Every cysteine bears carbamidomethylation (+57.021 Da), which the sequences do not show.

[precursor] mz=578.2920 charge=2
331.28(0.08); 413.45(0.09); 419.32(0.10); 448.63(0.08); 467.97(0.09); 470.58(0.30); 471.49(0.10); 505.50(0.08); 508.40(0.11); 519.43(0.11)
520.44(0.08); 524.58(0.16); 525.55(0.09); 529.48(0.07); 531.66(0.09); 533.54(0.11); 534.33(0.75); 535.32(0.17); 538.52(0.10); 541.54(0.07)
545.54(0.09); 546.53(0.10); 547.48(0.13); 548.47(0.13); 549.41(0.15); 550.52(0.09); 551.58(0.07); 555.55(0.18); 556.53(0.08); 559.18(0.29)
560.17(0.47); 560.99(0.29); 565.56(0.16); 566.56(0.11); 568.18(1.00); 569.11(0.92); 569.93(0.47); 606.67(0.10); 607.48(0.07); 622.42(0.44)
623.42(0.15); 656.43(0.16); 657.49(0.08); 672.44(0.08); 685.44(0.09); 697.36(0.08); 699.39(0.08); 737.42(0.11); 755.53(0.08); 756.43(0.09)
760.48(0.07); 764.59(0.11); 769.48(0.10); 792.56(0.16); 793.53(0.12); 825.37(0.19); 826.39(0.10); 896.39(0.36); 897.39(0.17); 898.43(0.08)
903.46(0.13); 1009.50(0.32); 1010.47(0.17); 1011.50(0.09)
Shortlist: {"RFDDYQALK": "99%"}
PTMs: none | Elemental formula: C52H78N14O16 | Error: -2.2 ppm | Intensity explained: 28% | Bond coverage: 6 of 8 | Order not fixed by the main ion series: R1-D3
Marked peaks:
331.28	y3
622.42	y5
737.42	y6
419.32	b3
534.33	b4
697.36	b5
825.37	b6
896.39	b7
1009.50	b8
535.32	b4 isotope
623.42	y5 isotope
826.39	b6 isotope
897.39	b7 isotope
1010.47	b8 isotope

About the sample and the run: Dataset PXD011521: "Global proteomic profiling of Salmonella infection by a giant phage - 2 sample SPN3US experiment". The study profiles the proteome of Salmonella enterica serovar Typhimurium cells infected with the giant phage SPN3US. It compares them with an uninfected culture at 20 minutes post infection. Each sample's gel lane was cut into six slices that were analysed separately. The protease used was trypsin. Instrument: LTQ Orbitrap Velos. Expect fragment mass errors of up to 0.5 m/z.